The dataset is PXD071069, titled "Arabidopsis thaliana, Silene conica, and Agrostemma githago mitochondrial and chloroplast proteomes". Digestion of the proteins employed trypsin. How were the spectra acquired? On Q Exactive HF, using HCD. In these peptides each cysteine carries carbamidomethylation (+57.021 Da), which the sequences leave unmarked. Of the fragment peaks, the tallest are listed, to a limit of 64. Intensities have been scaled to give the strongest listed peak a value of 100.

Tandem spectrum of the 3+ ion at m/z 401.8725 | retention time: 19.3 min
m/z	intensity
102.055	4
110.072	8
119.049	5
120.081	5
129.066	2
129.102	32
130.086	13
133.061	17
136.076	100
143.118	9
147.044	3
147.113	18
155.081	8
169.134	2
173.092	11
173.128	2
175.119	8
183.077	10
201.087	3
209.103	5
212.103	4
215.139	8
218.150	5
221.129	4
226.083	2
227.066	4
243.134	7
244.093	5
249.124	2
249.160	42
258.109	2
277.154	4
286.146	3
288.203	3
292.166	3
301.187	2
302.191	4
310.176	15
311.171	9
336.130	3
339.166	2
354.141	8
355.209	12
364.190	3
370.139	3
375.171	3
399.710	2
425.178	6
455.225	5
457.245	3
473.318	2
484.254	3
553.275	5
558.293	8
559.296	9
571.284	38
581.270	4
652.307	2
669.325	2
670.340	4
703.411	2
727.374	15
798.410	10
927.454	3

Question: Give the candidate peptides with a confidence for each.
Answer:
#1 YIEAGVSEHAK, 99%

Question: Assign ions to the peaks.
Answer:
| m/z | ion |
|---|---|
| 147.113 | y1 |
| 218.150 | y2 |
| 355.209 | y3 |
| 484.254 | y4 |
| 571.284 | y5 |
| 286.146 | y5^2+ |
| 727.374 | y7 |
| 364.190 | y7^2+ |
| 798.410 | y8 |
| 399.710 | y8^2+ |
| 927.454 | y9 |
| 277.154 | b2 |
| 129.102 | y1-H2O |
| 130.086 | y1-NH3 |
| 553.275 | y5-H2O |
| 455.225 | y9-H2O^2+ |
| 249.160 | a2 |
| 129.066 | internal AG |
| 173.092 | internal EA-CO |
| 183.077 | internal EA-H2O |
| 201.087 | internal EA |
| 209.103 | internal HA |
| 215.139 | internal IE-CO |
| 243.134 | internal IE |
| 258.109 | internal EAG |
| 336.130 | internal SEH-H2O |
| 354.141 | internal SEH |
| 425.178 | internal SEHA |
| 102.055 | E immonium |
| 110.072 | H immonium |
| 136.076 | Y immonium |

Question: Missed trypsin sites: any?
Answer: The peptide contains none.

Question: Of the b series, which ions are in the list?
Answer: b2.

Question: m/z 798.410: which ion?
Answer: The peak at m/z 798.410 is assigned to y8, which represents the last 8 residues (AGVSEHAK), charge 1+.